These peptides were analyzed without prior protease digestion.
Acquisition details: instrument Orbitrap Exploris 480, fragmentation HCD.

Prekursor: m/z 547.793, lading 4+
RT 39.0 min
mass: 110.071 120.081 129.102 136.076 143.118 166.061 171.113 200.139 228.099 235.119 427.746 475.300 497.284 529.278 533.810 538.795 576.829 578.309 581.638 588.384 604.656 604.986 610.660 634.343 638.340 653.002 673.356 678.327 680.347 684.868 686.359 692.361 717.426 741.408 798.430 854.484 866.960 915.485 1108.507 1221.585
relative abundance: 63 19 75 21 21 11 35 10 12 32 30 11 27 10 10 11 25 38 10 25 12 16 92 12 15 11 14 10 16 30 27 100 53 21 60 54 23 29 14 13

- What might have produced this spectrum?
  LGSTPHNLTDANIHELARKT
How sure: 99%
Lower-ranked matches: none found

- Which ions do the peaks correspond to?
  692.361: y19 3+, 610.660: y16 3+, 110.071: imm H, 798.430: y14 2+, 854.484: y7, 717.426: y6, 578.309: y15 3+, 171.113: b2, 235.119: int. PH, 684.868: y12 2+, 427.746: y7 2+, 915.485: y16 2+, 588.384: y5, 576.829: y10 2+, 866.960: y15 2+, 143.118: a2, 741.408: y13 2+, 673.356: y18 3+, 1221.585: b12, 634.343: y11 2+, 475.300: y4